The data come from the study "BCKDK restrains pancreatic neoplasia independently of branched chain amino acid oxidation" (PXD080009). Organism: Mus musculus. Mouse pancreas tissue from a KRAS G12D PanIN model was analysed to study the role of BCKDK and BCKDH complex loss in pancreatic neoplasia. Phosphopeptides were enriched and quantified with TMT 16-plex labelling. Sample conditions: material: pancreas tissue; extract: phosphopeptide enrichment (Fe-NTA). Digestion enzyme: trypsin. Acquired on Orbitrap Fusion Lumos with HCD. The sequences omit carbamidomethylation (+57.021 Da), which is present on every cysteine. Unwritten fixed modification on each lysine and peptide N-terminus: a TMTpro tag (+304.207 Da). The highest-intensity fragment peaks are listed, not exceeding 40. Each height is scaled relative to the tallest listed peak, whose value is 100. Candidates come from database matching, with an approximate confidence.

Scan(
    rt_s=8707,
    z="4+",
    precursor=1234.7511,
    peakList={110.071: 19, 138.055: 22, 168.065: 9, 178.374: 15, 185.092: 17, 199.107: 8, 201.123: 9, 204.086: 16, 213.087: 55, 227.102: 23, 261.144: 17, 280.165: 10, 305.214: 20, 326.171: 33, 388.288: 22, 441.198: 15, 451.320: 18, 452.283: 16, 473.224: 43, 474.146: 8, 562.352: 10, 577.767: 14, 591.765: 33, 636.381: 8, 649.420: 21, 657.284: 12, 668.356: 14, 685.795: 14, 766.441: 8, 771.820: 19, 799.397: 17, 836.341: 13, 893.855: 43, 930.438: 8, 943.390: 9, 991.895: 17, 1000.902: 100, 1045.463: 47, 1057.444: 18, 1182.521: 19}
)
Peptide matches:
1. FSEMMDHMGGDEDVDLPEVDGADDDSQDS(+79.97)DDEKM(+15.99)PDLE with an M+1 precursor (unlikely, 35%)
2. FSEMMDHMGGDEDVDLPEVDGADDDS(+79.97)QDSDDEKM(+15.99)PDLE with an M+1 precursor (unlikely, 30%)
3. FSEMMDHMGGDEDVDLP(+15.99)EVDGADDDS(+79.97)QDSDDEKMPDLE with an M+1 precursor (unlikely, 20%)
Matched peaks (top candidate): 110.071 H immonium, 185.092 internal PD-CO, 199.107 internal PE-CO, 213.087 internal PD, 227.102 internal PE, 261.144 y2, 305.214 cleaved tag, 326.171 internal DLP, 441.198 internal PEVD, 452.283 b1, 473.224 y4, 562.352 internal EK, 591.765 b7++, 657.284 b8++, 668.356 b3, 685.795 b9++, 771.820 b11++, 799.397 b4, 836.341 b12++, 893.855 b13++, 930.438 b5, 943.390 b14++, 991.895 b15-H2O++, 1000.902 b15++, 1045.463 b6, 1057.444 b16++, 1182.521 b7